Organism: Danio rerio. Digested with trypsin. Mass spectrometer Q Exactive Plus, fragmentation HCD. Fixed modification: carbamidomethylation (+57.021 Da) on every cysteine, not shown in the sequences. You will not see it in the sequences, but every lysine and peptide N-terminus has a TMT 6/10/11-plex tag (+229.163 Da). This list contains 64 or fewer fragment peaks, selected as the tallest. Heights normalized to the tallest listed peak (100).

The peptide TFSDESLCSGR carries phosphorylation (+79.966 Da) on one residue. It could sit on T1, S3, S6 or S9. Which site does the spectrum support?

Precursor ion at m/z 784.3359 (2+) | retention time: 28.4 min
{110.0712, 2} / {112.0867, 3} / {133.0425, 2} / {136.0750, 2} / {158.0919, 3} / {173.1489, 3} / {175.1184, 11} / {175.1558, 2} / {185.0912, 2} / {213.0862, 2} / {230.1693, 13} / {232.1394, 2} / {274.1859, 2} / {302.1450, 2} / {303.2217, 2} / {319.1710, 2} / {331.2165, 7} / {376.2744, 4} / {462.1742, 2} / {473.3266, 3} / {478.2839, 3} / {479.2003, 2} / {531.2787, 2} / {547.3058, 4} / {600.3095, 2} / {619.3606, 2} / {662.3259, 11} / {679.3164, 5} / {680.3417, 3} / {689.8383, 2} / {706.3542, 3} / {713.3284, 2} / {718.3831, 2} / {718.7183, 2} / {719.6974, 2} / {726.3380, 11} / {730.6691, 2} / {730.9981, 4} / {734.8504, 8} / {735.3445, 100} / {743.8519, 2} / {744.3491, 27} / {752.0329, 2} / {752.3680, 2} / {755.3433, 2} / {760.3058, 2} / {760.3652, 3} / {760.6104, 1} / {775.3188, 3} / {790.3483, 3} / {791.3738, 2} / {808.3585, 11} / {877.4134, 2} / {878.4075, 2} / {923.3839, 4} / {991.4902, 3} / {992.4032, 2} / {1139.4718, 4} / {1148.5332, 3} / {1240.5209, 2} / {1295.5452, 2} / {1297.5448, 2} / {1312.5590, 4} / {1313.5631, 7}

The site is S3, that is, TFS[Phospho]DESLCSGR. A fit to b1 at 331.2165 and b2 at 478.2839 is obtained with S3 and not with T1. Supporting ion data: y6 at 679.3164, y7 at 808.3585 and y8 at 923.3839. Fit: S3, not S6. The ion evidence from y6 at 679.3164, y7 at 808.3585 and y8 at 923.3839 matches a modified S3 and not a modification on S9.

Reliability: 99%
Annotation: 175.12 y1 +R, 232.14 y2 +G, 319.17 y3 +S, 479.20 y4 +C, 679.32 y6 +SL, 808.36 y7 +E, 923.38 y8 +D, 331.22 b1 +T, 478.28 b2 +F, 760.31 b4 +S[Phospho]D, 158.09 y1-NH3, 302.15 y3-NH3, 462.17 y4-NH3, 790.35 y7-H2O, 992.40 y9-H3PO4, 1139.47 y10-H3PO4, 547.31 b3-H3PO4, 662.33 b4-H3PO4, 791.37 b5-H3PO4, 878.41 b6-H3PO4, 991.49 b7-H3PO4, 303.22 a1, 735.34 prec-H3PO4++, 112.09 immonium R-NH3, 133.04 immonium C(cam), 230.17 intact tag